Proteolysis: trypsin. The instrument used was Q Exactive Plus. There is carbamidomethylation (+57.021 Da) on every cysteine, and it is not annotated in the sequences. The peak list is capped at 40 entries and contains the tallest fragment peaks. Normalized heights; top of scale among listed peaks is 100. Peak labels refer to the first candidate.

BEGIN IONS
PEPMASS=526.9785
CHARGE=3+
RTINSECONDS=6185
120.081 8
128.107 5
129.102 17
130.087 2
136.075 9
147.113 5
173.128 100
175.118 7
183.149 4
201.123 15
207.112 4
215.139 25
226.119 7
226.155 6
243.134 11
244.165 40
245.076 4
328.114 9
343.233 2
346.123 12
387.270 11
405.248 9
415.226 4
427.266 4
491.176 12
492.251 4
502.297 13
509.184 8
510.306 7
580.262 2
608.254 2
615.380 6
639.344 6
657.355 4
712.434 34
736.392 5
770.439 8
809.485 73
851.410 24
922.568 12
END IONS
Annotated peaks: 175.118 (y1) | 387.270 (y3) | 502.297 (y4) | 615.380 (y5) | 712.434 (y6) | 809.485 (y7) | 405.248 (y7++) | 922.568 (y8) | 243.134 (b2) | 657.355 (b6) | 770.439 (b7) | 639.344 (b6-H2O) | 215.139 (a2) | 415.226 (internal TANK) | 427.266 (internal ANKL)
Candidates:
  LETANKLPPIDLVR (confidence 0.99)
PTMs: none
Calculated mass: 1577.9141 Da
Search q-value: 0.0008
Observed mass: 1577.914 Da
Residues the ladder does not order: L1-E2, T3-K6, L12-V13